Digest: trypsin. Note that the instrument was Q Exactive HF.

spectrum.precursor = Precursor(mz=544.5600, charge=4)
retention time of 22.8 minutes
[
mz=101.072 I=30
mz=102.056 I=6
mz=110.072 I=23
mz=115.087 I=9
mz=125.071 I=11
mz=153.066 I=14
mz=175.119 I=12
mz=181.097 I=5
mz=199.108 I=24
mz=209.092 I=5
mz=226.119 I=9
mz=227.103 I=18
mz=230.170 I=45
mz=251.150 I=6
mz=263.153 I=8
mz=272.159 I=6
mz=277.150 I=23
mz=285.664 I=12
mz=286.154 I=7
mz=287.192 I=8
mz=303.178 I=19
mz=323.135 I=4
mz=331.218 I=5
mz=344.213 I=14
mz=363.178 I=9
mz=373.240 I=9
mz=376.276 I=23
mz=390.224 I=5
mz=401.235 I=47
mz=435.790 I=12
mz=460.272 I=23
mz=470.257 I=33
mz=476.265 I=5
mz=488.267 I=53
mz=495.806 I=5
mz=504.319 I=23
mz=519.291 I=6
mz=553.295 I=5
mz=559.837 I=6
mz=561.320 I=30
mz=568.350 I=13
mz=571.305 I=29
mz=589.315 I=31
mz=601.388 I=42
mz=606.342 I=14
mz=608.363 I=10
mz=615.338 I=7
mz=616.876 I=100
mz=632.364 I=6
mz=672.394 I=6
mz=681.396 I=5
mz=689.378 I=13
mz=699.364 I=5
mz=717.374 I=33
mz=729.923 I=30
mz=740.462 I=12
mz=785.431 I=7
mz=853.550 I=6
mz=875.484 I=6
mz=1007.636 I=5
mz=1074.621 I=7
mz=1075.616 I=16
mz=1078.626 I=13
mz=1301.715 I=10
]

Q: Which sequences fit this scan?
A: (tmt)-GGGSTQPEPQHLRPQK(tmt)
How sure: very high

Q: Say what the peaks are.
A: 101.072 -> Q immonium, 102.056 -> E immonium, 110.072 -> H immonium, 199.108 -> int PE-CO, 209.092 -> int PE-H2O, 226.119 -> int QP, 227.103 -> int PE, 230.170 -> intact tag, 251.150 -> int HL, 287.192 -> b1, 344.213 -> b2, 363.178 -> int PQH, 373.240 -> a3, 376.276 -> y1, 401.235 -> b3, 435.790 -> y5²⁺, 460.272 -> a4, 470.257 -> b4-H2O, 476.265 -> int PQHL, 488.267 -> b4, 495.806 -> y6-NH3²⁺, 504.319 -> y6²⁺, 559.837 -> y7-NH3²⁺, 561.320 -> a5, 568.350 -> y7²⁺, 571.305 -> b5-H2O, 589.315 -> b5, 601.388 -> y3, 608.363 -> y8-NH3²⁺, 616.876 -> y8²⁺, 632.364 -> int PQHLR, 672.394 -> y9-H2O²⁺, 681.396 -> y9²⁺, 689.378 -> a6, 699.364 -> b6-H2O, 717.374 -> b6, 729.923 -> y10²⁺, 740.462 -> y4-NH3, 853.550 -> y5-NH3, 1007.636 -> y6

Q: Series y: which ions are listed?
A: y1, y3, y5, y6, y7, y8, y9 and y10.

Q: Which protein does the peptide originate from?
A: Kinesin-like protein KIF1C (Kif1c, O35071), residues 1040 to 1055.

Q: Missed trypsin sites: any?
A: It has none.